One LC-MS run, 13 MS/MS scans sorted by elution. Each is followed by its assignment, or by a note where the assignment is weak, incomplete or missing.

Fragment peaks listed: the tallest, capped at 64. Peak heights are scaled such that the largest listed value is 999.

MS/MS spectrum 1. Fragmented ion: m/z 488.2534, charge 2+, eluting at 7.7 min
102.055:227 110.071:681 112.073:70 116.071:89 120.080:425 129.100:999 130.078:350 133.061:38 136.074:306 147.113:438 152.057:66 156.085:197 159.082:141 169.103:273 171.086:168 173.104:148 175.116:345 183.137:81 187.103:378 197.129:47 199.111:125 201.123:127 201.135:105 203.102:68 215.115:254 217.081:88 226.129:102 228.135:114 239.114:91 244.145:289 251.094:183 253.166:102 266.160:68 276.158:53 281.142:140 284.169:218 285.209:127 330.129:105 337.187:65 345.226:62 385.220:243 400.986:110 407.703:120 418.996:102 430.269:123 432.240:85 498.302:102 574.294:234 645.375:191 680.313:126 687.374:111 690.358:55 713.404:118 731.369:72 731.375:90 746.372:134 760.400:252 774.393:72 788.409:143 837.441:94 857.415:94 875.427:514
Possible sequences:
- VDDFITHK at M+1 99%
Bonds covered: 7 of 7
Matched peaks: imm. H at 110.071; imm. F at 120.080; y1 at 147.113; y2-18 at 266.160; y2 at 284.169; b3 at 330.129; y3 at 385.220; y4 at 498.302; y5 at 645.375; y6 at 760.400; y7-18 at 857.415; y7 at 875.427

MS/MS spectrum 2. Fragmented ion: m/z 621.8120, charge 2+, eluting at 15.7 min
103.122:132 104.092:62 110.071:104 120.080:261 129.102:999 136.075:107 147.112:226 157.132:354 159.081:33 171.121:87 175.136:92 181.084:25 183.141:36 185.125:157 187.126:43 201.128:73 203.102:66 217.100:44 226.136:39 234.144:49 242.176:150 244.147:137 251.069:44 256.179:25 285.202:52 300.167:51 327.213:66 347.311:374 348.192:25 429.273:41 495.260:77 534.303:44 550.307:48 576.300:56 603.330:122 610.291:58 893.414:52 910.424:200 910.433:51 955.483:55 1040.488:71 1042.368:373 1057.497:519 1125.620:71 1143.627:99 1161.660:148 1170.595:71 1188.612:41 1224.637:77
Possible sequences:
- AIFGDKDFNSK at M+1 99%
Bonds covered: 8 of 10
Matched peaks: imm. F at 120.080; y1-18 at 129.102; y1 at 147.112; a2 at 157.132; y2 at 234.144; y3 at 348.192; y4 at 495.260; y5 at 610.291; y8-17 at 893.414; y8 at 910.424; y9-17 at 1040.488; y9 at 1057.497; y10 at 1170.595

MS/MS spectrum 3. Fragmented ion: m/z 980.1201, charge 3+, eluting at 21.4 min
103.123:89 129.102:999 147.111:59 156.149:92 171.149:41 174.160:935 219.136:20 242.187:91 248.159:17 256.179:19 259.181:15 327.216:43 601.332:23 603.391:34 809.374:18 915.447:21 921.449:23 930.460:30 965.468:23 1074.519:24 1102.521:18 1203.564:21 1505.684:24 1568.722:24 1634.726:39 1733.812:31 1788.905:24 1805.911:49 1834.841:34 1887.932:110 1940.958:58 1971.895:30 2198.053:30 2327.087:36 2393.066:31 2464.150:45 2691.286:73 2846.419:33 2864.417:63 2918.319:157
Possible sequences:
- EDVEHELLHHEHEVEESEQGPAGATK at M+2 90%
Bonds covered: 14 of 25
Matched peaks: y1-18 at 129.102; y1 at 147.111; y2 at 248.159; y7 at 601.332; b8 at 965.468; y11 at 1074.519; b9 at 1102.521; y12 at 1203.564; b12 at 1505.684; y15 at 1568.722; b13 at 1634.726; b14 at 1733.812; y17 at 1834.841; y18 at 1971.895; y20 at 2198.053; y21 at 2327.087; b20 at 2393.066; y22 at 2464.150

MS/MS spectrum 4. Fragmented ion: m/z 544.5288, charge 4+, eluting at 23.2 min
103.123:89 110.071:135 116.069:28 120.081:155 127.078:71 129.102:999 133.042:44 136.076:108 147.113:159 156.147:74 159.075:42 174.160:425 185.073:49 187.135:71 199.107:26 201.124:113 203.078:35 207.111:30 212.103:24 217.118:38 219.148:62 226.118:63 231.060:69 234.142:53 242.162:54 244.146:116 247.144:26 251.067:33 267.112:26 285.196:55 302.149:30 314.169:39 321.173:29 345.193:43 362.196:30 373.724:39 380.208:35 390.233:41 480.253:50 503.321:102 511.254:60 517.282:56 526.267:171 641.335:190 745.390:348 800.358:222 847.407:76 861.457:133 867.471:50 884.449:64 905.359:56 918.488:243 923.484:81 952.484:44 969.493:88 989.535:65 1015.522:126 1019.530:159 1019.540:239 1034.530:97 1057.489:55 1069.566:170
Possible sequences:
- VFTHEADLSGVTGDN(deam)KLGVSK 90%
Bonds covered: 11 of 20
Matched peaks: imm. H at 110.071; imm. F at 120.081; y1-18 at 129.102; y1 at 147.113; y2-17 at 217.118; a2 at 219.148; y2 at 234.142; b2 at 247.144; y7(2+) at 373.724; y4 at 390.233; y5 at 503.321; b7 at 800.358; y8 at 861.457; y9 at 918.488; y10 at 1019.540; b10 at 1057.489

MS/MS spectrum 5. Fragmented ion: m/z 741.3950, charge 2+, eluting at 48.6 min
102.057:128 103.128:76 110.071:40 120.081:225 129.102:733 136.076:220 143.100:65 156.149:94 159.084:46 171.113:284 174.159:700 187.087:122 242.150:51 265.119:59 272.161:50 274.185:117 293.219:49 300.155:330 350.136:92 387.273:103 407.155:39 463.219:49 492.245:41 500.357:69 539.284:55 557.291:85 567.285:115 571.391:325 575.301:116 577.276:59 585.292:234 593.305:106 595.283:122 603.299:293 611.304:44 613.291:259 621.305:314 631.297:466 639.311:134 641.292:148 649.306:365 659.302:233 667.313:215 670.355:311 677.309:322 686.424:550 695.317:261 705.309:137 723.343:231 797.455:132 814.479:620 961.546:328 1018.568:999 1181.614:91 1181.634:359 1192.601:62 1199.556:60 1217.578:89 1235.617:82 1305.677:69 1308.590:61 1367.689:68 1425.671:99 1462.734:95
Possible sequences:
- ISDFGFKVVDPTR at M+1 35%
Matched peaks: imm. F at 120.081; int(SDF) at 350.136; int(SDFG) at 407.155; b4 at 463.219; a6 at 639.311; b6 at 667.313; y7-17 at 797.455; y7 at 814.479; y8 at 961.546; y9 at 1018.568; y12 at 1367.689

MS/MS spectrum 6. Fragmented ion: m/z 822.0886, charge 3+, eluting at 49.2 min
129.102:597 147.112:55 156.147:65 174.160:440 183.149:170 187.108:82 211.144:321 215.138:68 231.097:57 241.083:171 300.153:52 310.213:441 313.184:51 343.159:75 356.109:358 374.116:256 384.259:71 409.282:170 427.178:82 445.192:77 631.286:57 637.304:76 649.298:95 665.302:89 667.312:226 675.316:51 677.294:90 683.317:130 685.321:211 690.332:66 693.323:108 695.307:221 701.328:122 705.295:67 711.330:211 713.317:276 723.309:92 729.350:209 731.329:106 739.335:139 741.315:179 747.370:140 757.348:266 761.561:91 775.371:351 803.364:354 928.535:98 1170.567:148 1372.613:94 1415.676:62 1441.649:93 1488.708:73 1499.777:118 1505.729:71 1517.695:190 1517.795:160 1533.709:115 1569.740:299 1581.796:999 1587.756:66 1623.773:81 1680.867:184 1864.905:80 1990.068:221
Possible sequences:
- EEDVPLVVPISNPEHLEM(ox)IGTK at M+2 80%
- EEDVPLVVPISNP(ox)EHLEMIGTK at M+2 5%
The fragments leave the site open.
Matched peaks (best match): y1-18 at 129.102; y1 at 147.112; a2 at 231.097; b2-18 at 241.083; int(VPL) at 310.213; b3-18 at 356.109; b3 at 374.116; int(VPLV) at 409.282; b6-18 at 665.302; b6 at 683.317; y10 at 1170.567; y14-64 at 1517.795; y14 at 1581.796; y15 at 1680.867; y18 at 1990.068

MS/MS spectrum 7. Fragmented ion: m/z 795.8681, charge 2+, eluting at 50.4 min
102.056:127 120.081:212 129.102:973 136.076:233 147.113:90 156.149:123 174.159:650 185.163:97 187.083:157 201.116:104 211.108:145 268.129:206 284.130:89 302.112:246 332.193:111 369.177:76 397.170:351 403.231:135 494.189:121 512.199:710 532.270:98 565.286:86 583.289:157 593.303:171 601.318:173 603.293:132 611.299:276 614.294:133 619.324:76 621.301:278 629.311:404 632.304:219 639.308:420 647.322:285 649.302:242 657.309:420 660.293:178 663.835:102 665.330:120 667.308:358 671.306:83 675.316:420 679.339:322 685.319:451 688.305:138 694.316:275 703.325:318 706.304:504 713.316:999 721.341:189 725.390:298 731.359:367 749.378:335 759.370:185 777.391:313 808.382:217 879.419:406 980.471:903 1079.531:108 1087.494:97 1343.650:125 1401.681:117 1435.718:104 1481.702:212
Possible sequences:
- LN(-nh3)GEDVTAEFEANAK 75%
Matched peaks: imm. E at 102.056; imm. F at 120.081; y1-18 at 129.102; y1 at 147.113; b2 at 211.108; b3 at 268.129; y3 at 332.193; a4 at 369.177; b4 at 397.170; y4 at 403.231; b5-18 at 494.189; b5 at 512.199; y5 at 532.270; y6 at 679.339; y7 at 808.382; y8 at 879.419; y9 at 980.471; y10 at 1079.531

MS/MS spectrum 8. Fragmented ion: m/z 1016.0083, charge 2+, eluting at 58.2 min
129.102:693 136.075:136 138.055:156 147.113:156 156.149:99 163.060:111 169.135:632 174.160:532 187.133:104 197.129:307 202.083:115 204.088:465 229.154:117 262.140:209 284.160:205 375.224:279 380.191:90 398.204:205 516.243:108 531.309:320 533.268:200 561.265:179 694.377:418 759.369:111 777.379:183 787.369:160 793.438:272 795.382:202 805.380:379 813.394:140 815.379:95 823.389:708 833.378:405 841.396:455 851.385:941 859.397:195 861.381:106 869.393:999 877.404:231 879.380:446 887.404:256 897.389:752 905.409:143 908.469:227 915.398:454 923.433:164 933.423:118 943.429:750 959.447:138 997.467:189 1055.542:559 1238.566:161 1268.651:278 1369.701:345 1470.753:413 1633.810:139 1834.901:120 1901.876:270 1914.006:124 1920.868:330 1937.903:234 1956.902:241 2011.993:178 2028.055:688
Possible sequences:
- PVSNYTTNVFDVYGVIDK 99%
Bonds covered: 15 of 17
Matched peaks: y1-18 at 129.102; imm. Y at 136.075; y1 at 147.113; a2 at 169.135; b2 at 197.129; y2 at 262.140; b3 at 284.160; y3 at 375.224; b4-18 at 380.191; b4 at 398.204; y5 at 531.309; a5 at 533.268; b5 at 561.265; y6 at 694.377; y7 at 793.438; b8-18 at 859.397; b8 at 877.404; y8 at 908.469; b9-17 at 959.447; y9 at 1055.542; b11 at 1238.566; y11 at 1268.651; y12 at 1369.701; y13 at 1470.753; y14 at 1633.810; y16 at 1834.901

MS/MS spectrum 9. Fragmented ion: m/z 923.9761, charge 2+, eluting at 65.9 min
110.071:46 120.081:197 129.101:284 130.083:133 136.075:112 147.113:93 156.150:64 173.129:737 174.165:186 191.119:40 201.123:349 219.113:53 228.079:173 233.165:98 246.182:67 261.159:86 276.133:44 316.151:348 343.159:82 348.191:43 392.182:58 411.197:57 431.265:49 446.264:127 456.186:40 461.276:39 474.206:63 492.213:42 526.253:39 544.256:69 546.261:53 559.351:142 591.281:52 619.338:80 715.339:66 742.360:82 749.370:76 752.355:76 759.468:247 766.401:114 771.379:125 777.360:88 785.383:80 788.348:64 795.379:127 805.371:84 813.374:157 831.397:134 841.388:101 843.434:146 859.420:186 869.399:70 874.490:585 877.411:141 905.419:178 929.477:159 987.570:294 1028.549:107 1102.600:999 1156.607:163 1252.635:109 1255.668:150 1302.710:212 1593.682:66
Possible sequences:
- FAGSEVVQVYFSALNSK at M+1 99%
Bonds covered: 12 of 16
Matched peaks: imm. F at 120.081; y1-18 at 129.101; imm. Y at 136.075; y1 at 147.113; a2 at 191.119; b2 at 219.113; b3 at 276.133; y3 at 348.191; y4 at 461.276; b5-18 at 474.206; b5 at 492.213; b6 at 591.281; y6 at 619.338; y7-17 at 749.370; y7 at 766.401; y8 at 929.477; y9 at 1028.549; y10 at 1156.607; y11 at 1255.668

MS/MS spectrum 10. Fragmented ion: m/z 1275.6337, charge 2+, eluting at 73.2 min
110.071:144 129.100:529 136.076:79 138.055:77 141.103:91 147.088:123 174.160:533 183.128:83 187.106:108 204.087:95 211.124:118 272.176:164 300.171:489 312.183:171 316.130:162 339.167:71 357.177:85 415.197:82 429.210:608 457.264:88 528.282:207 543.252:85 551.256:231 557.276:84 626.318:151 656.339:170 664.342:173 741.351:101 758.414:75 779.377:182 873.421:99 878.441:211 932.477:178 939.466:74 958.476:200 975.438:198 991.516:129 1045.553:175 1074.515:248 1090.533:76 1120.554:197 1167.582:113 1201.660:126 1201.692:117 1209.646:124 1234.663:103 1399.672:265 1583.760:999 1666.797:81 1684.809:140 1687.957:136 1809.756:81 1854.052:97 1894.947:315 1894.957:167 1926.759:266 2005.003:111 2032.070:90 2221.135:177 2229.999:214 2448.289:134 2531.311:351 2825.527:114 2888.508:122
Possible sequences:
- LWEVQPLTPSPLDVYADYASASK 90%
Bonds covered: 11 of 22
Matched peaks: imm. Y at 136.076; a2 at 272.176; b2 at 300.171; int(EVQ-18) at 339.167; int(EVQ) at 357.177; int(WEV) at 415.197; b3 at 429.210; b4 at 528.282; y6 at 626.318; b5 at 656.339; y7 at 741.351; y18-17(2+) at 939.466; y9 at 975.438; y10 at 1074.515; y13 at 1399.672; y15 at 1583.760; y16-18 at 1666.797; y16 at 1684.809; y18 at 1894.947; y19-18 at 2005.003

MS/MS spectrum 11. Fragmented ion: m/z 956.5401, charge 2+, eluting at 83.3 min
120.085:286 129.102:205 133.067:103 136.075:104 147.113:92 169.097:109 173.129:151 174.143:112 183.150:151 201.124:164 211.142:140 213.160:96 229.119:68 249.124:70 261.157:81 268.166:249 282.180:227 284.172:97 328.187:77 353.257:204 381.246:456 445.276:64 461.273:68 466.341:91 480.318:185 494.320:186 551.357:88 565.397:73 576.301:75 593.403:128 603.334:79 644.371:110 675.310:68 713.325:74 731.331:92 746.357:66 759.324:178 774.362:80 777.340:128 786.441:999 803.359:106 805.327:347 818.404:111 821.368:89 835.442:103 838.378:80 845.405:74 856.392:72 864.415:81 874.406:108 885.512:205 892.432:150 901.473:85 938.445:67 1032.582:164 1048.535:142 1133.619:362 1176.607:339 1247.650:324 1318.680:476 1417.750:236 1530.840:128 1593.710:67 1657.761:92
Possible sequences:
- LPAVLVAAGAFDAAAQALNK at M+1 99%
Bonds covered: 14 of 19
Matched peaks: y1-18 at 129.102; y1 at 147.113; int(PA) at 169.097; a2 at 183.150; b2 at 211.142; int(VL) at 213.160; y2 at 261.157; int(PAV) at 268.166; b3 at 282.180; a4 at 353.257; b4 at 381.246; y4 at 445.276; int(PAVLV) at 480.318; int(PAVLVA) at 551.357; b6 at 593.403; y6 at 644.371; y8 at 786.441; y9 at 901.473; y10 at 1048.535; y12 at 1176.607; y13 at 1247.650; y14 at 1318.680; y15 at 1417.750; y16 at 1530.840

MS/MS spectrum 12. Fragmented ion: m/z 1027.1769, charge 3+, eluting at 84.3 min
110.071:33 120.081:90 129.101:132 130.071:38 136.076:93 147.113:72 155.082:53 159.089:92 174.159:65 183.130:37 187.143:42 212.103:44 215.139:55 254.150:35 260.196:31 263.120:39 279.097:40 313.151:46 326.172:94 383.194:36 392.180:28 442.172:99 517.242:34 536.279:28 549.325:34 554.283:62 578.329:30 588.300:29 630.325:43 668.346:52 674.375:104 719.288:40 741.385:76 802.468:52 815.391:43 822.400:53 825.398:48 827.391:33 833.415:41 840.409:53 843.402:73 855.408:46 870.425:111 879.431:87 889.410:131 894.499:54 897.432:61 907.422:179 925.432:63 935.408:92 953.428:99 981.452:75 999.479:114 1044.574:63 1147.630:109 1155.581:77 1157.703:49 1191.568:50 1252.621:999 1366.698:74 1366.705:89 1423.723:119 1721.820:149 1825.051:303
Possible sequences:
- YDYLLTAVGAEPNTFGIPGVEEYGNFLK at M+2 85%
Bonds covered: 10 of 27
Matched peaks: imm. F at 120.081; y1-18 at 129.101; imm. Y at 136.076; y1 at 147.113; int(PGV) at 254.150; y2 at 260.196; b2 at 279.097; int(PNT) at 313.151; int(PGVE) at 383.194; int(DYL) at 392.180; int(PNTFG) at 517.242; y5 at 578.329; int(PNTFGI) at 630.325; y6 at 741.385; b7-18 at 822.400; b7 at 840.409; y7 at 870.425; y8-18 at 981.452; y8 at 999.479; y10 at 1155.581; y11 at 1252.621

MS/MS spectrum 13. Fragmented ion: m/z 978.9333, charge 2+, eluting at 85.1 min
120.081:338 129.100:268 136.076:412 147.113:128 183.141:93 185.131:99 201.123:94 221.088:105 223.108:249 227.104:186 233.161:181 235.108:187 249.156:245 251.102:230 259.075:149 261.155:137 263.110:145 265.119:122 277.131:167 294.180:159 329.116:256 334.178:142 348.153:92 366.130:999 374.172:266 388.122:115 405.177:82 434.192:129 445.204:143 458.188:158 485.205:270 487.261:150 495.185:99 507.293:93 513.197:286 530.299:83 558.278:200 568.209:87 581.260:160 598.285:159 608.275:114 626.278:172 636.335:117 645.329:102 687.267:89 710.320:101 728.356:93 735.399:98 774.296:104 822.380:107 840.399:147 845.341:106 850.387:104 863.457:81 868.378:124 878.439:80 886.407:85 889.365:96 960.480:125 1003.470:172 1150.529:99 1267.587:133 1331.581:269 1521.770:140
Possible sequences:
- SYDFLPEFLASTQEM(ox)Y 99%
Bonds covered: 8 of 15
Matched peaks: imm. F at 120.081; imm. Y at 136.076; a2 at 223.108; b2 at 251.102; y2-64 at 265.119; y2 at 329.116; b3 at 366.130; int(PEF) at 374.172; a4 at 485.205; b4-18 at 495.185; b4 at 513.197; y4-18 at 568.209; a5 at 598.285; b5-18 at 608.275; b5 at 626.278; y5 at 687.267; y6 at 774.296; y7 at 845.341; y11-64 at 1267.587; y11 at 1331.581

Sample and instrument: The sample was digested using trypsin.